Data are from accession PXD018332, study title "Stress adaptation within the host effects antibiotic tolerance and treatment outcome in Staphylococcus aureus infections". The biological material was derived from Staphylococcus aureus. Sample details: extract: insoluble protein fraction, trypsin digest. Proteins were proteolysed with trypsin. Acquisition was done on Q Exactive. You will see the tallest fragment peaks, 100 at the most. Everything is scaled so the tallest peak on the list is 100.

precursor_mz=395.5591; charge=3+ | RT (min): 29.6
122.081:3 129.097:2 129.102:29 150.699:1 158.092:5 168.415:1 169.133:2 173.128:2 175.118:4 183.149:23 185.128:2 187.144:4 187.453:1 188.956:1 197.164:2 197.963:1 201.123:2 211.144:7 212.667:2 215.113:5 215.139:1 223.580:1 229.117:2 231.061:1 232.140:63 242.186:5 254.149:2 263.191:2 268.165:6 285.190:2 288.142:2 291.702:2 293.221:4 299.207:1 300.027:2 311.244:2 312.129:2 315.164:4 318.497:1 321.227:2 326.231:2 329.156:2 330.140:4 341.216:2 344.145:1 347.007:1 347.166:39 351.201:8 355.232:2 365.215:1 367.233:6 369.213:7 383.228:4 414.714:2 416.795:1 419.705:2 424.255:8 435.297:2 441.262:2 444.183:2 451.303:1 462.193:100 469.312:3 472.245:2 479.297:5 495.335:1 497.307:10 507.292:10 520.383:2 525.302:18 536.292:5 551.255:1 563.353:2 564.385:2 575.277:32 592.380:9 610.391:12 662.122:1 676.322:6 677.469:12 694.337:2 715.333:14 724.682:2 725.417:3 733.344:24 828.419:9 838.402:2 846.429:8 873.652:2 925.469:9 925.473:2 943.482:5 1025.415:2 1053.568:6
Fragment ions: 175.118: y1 +R; 232.140: y2 +G; 347.166: y3 +D; 462.193: y4 +D; 575.277: y5 +L; 288.142: y5^2; 676.322: y6 +T; 733.344: y7 +G; 846.429: y8 +I; 943.482: y9 +P; 472.245: y9^2; 315.164: y9^3; 536.292: y10^2 +K; 242.186: b2 +IK; 610.391: b6; 158.092: y1-NH3; 215.113: y2-NH3; 329.156: y3-H2O; 330.140: y3-NH3; 444.183: y4-H2O; 715.333: y7-H2O; 828.419: y8-H2O; 414.714: y8-H2O^2; 925.473: y9-H2O; 1053.568: y10-H2O; 321.227: b3-H2O; 435.297: b4-NH3; 592.380: b6-H2O; 311.244: a3; 183.149: internal PI-CO; 187.144: internal TL-CO; 201.123: internal LD-CO; 211.144: internal PI; 215.139: internal TL; 229.117: internal LD; 231.061: internal DD; 268.165: internal PIG; 344.145: internal LDD; 369.213: internal PIGT
First choice: IKPIGTLDDGR
Confidence in the match: secure, 99%
PTMs: none; Formula: C51H89N15O17; Calculated monoisotopic mass: 1183.6561 Da; Error: -0.5 ppm; Matched intensity: 69%; Bond coverage: 10 of 10; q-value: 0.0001; From protein: DegV domain-containing protein SAV1425 (SAV1425, P67370); Residues whose order the peaks leave open: none